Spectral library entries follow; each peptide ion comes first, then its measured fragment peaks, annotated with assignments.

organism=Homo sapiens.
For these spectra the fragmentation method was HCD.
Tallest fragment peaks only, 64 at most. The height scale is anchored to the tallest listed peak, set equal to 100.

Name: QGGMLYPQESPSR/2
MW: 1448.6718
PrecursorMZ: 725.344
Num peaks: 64
101.072 8 a1
110.072 11
115.087 3
120.081 9
129.102 64
130.087 11
136.076 14 imm. Y
141.066 3
147.113 17
169.133 3
175.119 19 y1
185.092 7 internal SP
186.088 11 b2
193.098 6
212.103 3
226.119 3 internal PQ
229.134 17
243.109 12 b3
246.091 3 internal GGM
257.128 3
262.152 3 y2
265.118 10
276.171 3
278.154 20
281.125 22
293.114 3
356.139 3 b4-H2O
357.123 25 b4-NH3
359.175 3 internal GGML
359.205 3 y3
374.149 9 b4
393.179 3
400.698 9 y7++
429.176 3
431.193 3
442.213 6
446.236 15 y4
448.219 19
470.207 9 b5-NH3
532.325 3
590.256 3
608.271 7
632.284 4 b6-H2O
667.331 4
672.811 3
675.840 46
702.823 7
703.330 10 y6
707.335 4
716.337 23 precursor-H2O++
736.361 3
743.408 6
800.390 100 y7
903.463 26
963.452 33 y8
1073.526 6
1074.527 7
1075.510 10
1076.536 21 y9
1207.577 6 y10
1222.575 7
1264.595 7 y11
1321.622 3 y12
1410.728 20
Confidence: 0.99

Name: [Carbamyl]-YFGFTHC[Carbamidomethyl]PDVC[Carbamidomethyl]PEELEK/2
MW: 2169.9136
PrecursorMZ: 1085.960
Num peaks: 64
120.080 15 imm. F
129.102 19 y1-H2O
130.086 13 y1-NH3
133.043 13 imm. C(cam)
147.113 34 y1
175.119 96
179.081 18 a1
199.108 14
207.076 28 b1
215.139 12
227.102 37
239.114 16
240.135 11
243.133 12
258.144 36 y2-H2O
276.155 27 y2
283.145 11
298.097 22
354.145 22 b2
356.145 55 internal PEE
368.159 14
372.176 14 internal EEL
386.204 11
387.132 18 internal C[Carbamidomethyl]PE
389.240 25 y3
399.143 14 internal THC[Carbamidomethyl]
399.223 12
411.166 44 b3
435.203 10
446.235 24
469.230 16 internal PEEL
471.244 28
472.185 20 internal C[Carbamidomethyl]PDV
500.271 12 y4-H2O
516.176 20 internal C[Carbamidomethyl]PEE
518.281 19 y4
559.323 11
570.316 11
584.328 21
598.269 20 internal PEELE
615.382 100
683.394 12
725.338 12
744.377 70 y6
796.340 14 b6
885.378 11
904.409 27 y7
913.366 20
930.498 11
956.371 21 b7
1003.474 15 y8
1043.575 34
1067.609 51
1069.546 28
1125.447 16
1168.457 13 b9
1215.557 61 y10
1267.518 12 b10
1268.537 10
1358.578 11
1375.592 22 y11
1384.547 15
1427.549 15 b11
1512.650 13 y12
Confidence: 0.99

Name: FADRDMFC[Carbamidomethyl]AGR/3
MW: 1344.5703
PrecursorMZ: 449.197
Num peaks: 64
183.113 26
187.143 3
191.118 11 a2
201.123 18
207.112 4
210.006 3
210.025 59
211.107 3
219.113 2 b2
229.118 3
232.140 8 y2
234.145 14
235.106 3
238.020 10
260.197 8
288.202 2
298.141 3
303.141 7 b5++
303.177 20 y3
304.128 3
322.141 2
330.658 19
347.229 9
354.663 7
355.160 3
361.029 4
361.186 2
363.024 12
375.177 34
392.731 58
408.224 3
418.221 16
428.194 11
446.180 4 y4-NH3
458.199 4 internal ADRD
463.208 42 y4
468.241 4
487.323 3
494.296 11
498.207 2 y8-NH3++
506.727 21 y8++
513.354 3
524.248 8
564.239 60 y9++
581.331 18
590.314 3
599.758 100 y10++
602.350 10
605.273 16 b5
610.271 14 y5
626.319 4
644.333 3
652.289 19
662.368 3
668.359 40
687.401 10
708.313 10 a6
715.430 8
736.310 23 b6
749.336 19
784.457 25
855.387 8 a7
856.352 3 y7
883.377 8 b7
Confidence: 0.99